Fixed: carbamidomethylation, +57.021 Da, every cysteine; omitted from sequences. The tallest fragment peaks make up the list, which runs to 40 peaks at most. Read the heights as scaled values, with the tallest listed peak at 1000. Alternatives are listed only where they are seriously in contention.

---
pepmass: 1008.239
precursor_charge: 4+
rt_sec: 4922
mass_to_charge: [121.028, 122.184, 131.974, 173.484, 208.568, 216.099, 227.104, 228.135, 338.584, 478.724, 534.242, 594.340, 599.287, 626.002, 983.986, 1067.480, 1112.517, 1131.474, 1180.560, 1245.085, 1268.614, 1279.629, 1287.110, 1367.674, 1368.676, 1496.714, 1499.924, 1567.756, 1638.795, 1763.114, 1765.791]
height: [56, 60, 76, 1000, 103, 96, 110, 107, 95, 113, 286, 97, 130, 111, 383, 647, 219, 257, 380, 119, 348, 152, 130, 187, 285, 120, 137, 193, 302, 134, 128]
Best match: IQAEHSESGQLVGVDLNTGEPMVAAEVGVWDNYCVKK 0.90
Formula: C174H273N47O59S2; Calculated monoisotopic mass: 4028.9248 Da; Source protein: T-complex protein 1 subunit zeta (CCT6A, P40227); Organism: Homo sapiens; Observed mass: 4028.927 Da; Residues whose order the peaks leave open: I1-Q10, G13-V23, G28-V29, W30-K37
Assignments: 216.099 internal NT, 227.104 internal EP, 228.135 internal LN, 534.242 b10(2+), 599.287 internal PMVAAE, 1067.480 b10, 1112.517 y8, 1180.560 b11, 1268.614 y10, 1279.629 b12, 1367.674 y11, 1368.676 y11 13C, 1496.714 y12, 1567.756 y13, 1638.795 y14

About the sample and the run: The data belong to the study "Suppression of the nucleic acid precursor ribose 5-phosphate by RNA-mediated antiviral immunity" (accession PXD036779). Organism: Homo sapiens. The study asks how the antiviral kinase PKR changes host glucose metabolism, and proposes that it phosphorylates and inhibits ribose 5-phosphate isomerase A (RPIA). In this proteomics part, split-Venus-tagged RPIA was co-expressed in PKR-suppressed HEK293 cells with either wild-type PKR or kinase-dead PKR (K296R). Complexes were captured by GFP-Trap to map phosphorylated residues. Cleaved with trypsin. The peptides were measured on Orbitrap Fusion.